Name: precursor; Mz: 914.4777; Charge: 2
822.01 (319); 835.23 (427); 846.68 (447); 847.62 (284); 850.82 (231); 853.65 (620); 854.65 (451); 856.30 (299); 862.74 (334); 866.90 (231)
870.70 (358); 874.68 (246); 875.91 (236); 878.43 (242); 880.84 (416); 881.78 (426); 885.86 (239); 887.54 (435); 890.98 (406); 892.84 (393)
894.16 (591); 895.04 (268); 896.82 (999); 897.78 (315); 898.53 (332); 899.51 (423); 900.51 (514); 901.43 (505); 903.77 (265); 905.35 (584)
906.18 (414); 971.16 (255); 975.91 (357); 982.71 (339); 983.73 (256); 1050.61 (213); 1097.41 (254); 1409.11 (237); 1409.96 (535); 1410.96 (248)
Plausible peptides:
- VSGRPQLDEPTIDVSSK - 60%
Precursor neutral mass: 1826.941 Da
Ion assignments: 846.68 is y8; 847.62 is y8 isotope; 853.65 is b8; 856.30 is y16-H2O^2; 905.35 is prec-H2O^2; 975.91 is y9; 982.71 is b9; 983.73 is b9 isotope; 1409.11 is b13

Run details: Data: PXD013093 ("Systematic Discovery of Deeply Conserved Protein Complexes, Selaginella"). The sample was obtained from Selaginella moellendorffii. The sample: run type: fraction series; material: green tissue; extract: native protein extract, size exclusion chromatography; fraction: SEC fraction 23. Digested with trypsin. The experiment used Orbitrap Fusion Lumos as its mass spectrometer. MS2 resolution: low (0.5 m/z tolerance).